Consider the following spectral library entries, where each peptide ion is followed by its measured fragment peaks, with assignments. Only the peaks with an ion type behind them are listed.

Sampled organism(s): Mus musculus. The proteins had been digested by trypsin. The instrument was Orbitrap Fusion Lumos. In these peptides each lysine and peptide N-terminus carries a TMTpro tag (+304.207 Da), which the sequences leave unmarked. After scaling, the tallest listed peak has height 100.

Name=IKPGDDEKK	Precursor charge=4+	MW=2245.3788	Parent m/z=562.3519
| M/Z | Int. % | Annotation |
| :--- | :--- | :--- |
| 305.2134 | 88.7 | intact tag |
| 390.3019 | 38.8 | a1 |
| 418.2976 | 81.7 | b1 |
| 442.3138 | 27.1 | y2++ |
| 451.3183 | 70.0 | y1 |
| 560.3519 | 19.7 | b5++ |
| 850.5995 | 80.7 | b2 |
| 1012.6622 | 50.3 | y3 |
| 1127.6881 | 45.0 | y4 |
| 1396.7887 | 100.0 | y7 |
| 1829.1042 | 21.8 | y8 |
How sure: confident, 99%

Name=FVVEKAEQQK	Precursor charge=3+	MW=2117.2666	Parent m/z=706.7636
| M/Z | Int. % | Annotation |
| :--- | :--- | :--- |
| 305.2141 | 82.9 | intact tag |
| 424.2883 | 27.1 | a1 |
| 451.3197 | 100.0 | y1 |
| 452.2827 | 97.3 | b1 |
| 551.3507 | 70.1 | b2 |
| 562.3500 | 15.1 | y2-NH3 |
| 579.3783 | 33.1 | y2 |
| 650.4187 | 53.9 | b3 |
| 779.4633 | 41.0 | b4 |
| 836.4791 | 40.4 | y4 |
| 1211.7653 | 23.5 | b5 |
| 1282.8035 | 24.2 | b6 |
| 1468.8562 | 16.0 | y7 |
| 1667.9752 | 30.7 | b9 |
How sure: confident, 99%

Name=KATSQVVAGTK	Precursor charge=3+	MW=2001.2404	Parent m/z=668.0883
| M/Z | Int. % | Annotation |
| :--- | :--- | :--- |
| 305.2144 | 14.1 | intact tag |
| 369.2628 | 9.5 | b1++ |
| 404.7810 | 7.3 | b2++ |
| 451.3199 | 35.3 | y1 |
| 552.3679 | 17.2 | y2 |
| 609.3895 | 64.0 | y3 |
| 680.4265 | 73.5 | y4 |
| 779.4944 | 42.0 | y5 |
| 878.5635 | 18.4 | y6 |
| 909.6031 | 8.2 | b3 |
| 996.6340 | 12.5 | b4 |
| 1093.6506 | 8.9 | y8 |
| 1096.6984 | 22.8 | a5 |
| 1106.6821 | 13.5 | b5-H2O |
| 1124.6930 | 100.0 | b5 |
| 1195.7651 | 34.7 | a6 |
| 1223.7605 | 94.5 | b6 |
| 1265.7402 | 9.4 | y10 |
| 1294.8348 | 7.1 | a7 |
| 1322.8290 | 54.2 | b7 |
| 1393.8660 | 21.1 | b8 |
How sure: confident, 99%